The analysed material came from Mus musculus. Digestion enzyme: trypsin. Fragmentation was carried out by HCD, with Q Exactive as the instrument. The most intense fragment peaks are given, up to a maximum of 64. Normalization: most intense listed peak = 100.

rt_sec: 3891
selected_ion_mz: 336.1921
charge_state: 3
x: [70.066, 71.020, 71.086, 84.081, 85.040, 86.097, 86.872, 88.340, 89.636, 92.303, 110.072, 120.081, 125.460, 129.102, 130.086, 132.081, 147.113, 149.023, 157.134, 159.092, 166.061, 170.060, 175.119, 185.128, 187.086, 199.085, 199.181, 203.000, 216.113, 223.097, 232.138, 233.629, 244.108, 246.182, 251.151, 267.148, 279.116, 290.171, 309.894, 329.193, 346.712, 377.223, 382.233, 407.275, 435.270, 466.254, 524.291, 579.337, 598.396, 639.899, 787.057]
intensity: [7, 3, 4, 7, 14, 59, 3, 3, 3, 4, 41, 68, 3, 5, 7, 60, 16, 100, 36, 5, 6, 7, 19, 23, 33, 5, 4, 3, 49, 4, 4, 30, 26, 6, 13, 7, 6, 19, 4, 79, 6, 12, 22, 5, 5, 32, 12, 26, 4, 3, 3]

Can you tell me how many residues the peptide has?
9 residues long.

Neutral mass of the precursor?
1005.554 Da, calculated as (m/z − 1.00728) × 3.

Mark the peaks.
175.119 -> y1+ +R; 232.138 -> y2+ +G; 329.193 -> y3+ +P; 466.254 -> y4+ +H; 233.629 -> y4++; 579.337 -> y5+ +L; 290.171 -> y5++; 346.712 -> y6++ +L; 382.233 -> y7++ +A; 244.108 -> b2+ +GW; 216.113 -> a2+; 157.134 -> internal AL-CO; 185.128 -> internal AL; 251.151 -> internal LH; 435.270 -> internal ALLH; 70.066 -> P immonium; 86.097 -> L/I immonium; 110.072 -> H immonium; 159.092 -> W immonium

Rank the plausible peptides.
GWALLHPGR
ID confidence: 0.99